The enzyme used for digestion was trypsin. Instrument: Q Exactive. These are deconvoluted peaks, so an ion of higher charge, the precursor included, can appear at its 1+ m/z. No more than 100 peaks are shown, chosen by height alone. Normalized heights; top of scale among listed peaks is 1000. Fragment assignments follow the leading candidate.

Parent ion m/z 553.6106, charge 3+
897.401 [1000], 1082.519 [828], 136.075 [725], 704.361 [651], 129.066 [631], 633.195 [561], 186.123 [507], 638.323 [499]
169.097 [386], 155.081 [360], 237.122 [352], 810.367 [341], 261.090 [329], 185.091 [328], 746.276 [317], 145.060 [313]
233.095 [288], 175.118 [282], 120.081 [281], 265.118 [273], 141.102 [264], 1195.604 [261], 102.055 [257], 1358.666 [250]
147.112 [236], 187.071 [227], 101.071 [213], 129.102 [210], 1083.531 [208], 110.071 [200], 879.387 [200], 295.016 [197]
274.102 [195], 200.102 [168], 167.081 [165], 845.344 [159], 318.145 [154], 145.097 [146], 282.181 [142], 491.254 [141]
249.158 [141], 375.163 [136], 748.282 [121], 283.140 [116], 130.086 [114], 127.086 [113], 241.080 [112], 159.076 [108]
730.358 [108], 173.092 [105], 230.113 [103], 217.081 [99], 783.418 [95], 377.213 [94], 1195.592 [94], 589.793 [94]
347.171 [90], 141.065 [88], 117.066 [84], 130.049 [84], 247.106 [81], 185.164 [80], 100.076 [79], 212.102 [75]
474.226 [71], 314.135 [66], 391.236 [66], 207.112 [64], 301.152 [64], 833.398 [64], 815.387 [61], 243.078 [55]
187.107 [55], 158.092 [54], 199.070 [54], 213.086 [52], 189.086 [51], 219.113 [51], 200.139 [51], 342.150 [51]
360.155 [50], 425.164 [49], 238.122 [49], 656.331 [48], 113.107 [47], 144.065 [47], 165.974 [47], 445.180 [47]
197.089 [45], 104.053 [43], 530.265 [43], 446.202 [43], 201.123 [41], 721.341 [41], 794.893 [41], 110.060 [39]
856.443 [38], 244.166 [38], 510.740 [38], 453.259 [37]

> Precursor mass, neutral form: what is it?
The neutral mass is 1657.810 Da, from (m/z − 1.00728) × 3.

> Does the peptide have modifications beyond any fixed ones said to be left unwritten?
Yes, namely carbamidomethylation on K7.

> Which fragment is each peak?
175.118 [y1] | 377.213 [y3] | 491.254 [y4] | 638.323 [y5] | 810.367 [y7] | 897.401 [y8] | 1082.519 [y9] | 1195.604 [y10] | 1358.666 [y11] | 730.358 [y12²⁺] | 129.066 [b2] | 200.102 [b3] | 301.152 [b4] | 158.092 [y1-NH3] | 474.226 [y4-NH3] | 237.122 [y4-H2O²⁺] | 879.387 [y8-H2O] | 589.793 [y10-NH3²⁺] | 283.140 [b4-H2O] | 446.202 [b5-H2O] | 101.071 [a2] | 212.102 [int. GAT-H2O] | 230.113 [int. GAT] | 120.081 [imm. F] | 136.075 [imm. Y] | 1083.531 [y9 isotope]

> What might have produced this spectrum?
AGATYIK[Carbamidomethyl]SGDFNTTR - fairly confident

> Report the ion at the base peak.
The ion y8 gives the peak at m/z 897.401; it corresponds to the last 8 residues (SGDFNTTR), charge 1+.

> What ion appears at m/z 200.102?
Assignment for m/z 200.102: b3, i.e. the first 3 residues (AGA), charge 1+.